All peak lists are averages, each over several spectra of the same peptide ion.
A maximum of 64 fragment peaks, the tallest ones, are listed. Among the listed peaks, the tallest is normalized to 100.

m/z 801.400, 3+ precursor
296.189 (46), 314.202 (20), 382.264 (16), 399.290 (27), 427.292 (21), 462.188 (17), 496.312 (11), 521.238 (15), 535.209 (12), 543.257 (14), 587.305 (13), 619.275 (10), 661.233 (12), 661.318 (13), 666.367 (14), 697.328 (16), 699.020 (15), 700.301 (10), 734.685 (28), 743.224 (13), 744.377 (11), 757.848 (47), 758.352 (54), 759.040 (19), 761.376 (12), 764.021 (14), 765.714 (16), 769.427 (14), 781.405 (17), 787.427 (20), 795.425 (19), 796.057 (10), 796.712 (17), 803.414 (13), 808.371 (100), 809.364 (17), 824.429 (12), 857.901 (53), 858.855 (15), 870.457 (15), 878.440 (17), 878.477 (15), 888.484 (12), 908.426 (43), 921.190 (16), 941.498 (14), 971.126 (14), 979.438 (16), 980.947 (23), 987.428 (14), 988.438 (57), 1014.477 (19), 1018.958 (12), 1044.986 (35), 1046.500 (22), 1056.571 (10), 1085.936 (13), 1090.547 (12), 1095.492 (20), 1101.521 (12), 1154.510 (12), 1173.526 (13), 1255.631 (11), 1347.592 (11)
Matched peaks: 757.848 (y14++); 808.371 (y15++ +T); 857.901 (y16++ +V); 908.426 (y17++ +T); 988.438 (y18++ +C(cam)); 1044.986 (y19++ +I); 1101.521 (y20++ +L); 734.685 (y20+++); 314.202 (b3 +ISL); 427.292 (b4 +I); 587.305 (b5 +C(cam)); 787.427 (b7 +TV); 888.484 (b8 +T); 1056.571 (b10 +PA); 824.429 (y7-H2O); 521.238 (y9-NH3++); 1154.510 (y10-H2O); 700.301 (y13-H2O++); 979.438 (y18-H2O++); 296.189 (b3-H2O); 769.427 (b7-H2O); 870.457 (b8-H2O); 399.290 (a4); 462.188 (int(C(cam)TVT)); 758.352 (y14++ isotope)
Top hit: ISLIC(cam)TVTPASSNSEETHNTLK [90%]
Mods: carbamidomethylation on C5 | Molecular formula: C100H168N28O38S | Monoisotopic mass: 2401.1795 Da | Explained intensity: 55% | Bond coverage: 8 of 21 | Stretches of unproven order: I1-S2, P9-A10, S11-K22

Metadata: Source organism: Zea mays. The technique used to fragment the peptides was CID.